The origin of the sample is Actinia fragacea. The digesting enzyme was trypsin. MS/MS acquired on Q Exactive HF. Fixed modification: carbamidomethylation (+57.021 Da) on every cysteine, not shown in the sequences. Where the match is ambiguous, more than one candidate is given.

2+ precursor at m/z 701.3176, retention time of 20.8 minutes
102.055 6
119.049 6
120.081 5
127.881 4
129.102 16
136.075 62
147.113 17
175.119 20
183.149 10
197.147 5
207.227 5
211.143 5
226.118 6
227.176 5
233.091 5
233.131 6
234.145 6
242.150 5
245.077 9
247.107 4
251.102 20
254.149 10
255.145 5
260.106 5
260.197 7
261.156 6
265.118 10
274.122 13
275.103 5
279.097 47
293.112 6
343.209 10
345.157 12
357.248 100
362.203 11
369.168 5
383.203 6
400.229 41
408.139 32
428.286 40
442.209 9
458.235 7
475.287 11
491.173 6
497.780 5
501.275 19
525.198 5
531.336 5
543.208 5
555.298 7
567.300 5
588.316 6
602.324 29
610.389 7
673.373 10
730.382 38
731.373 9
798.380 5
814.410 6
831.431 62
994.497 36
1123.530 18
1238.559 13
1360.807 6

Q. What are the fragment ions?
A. 175.119 -> y1, 400.229 -> y3, 501.275 -> y4, 602.324 -> y5, 730.382 -> y6, 831.431 -> y7, 994.497 -> y8, 1123.530 -> y9, 1238.559 -> y10, 279.097 -> b2, 408.139 -> b3, 383.203 -> y3-NH3, 814.410 -> y7-NH3, 251.102 -> a2, 226.118 -> int. PQ, 245.077 -> int. DE, 247.107 -> int. YT-H2O, 265.118 -> int. YT, 275.103 -> int. EY-H2O, 293.112 -> int. EY, 102.055 -> Imm-E, 136.075 -> Imm-Y

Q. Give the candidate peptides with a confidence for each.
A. YDEYTQTTPQR - confident

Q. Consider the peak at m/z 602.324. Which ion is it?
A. The ion at m/z 602.324 is y5, corresponding to the last 5 residues (TTPQR), charge 1+.

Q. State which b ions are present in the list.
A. b2 and b3.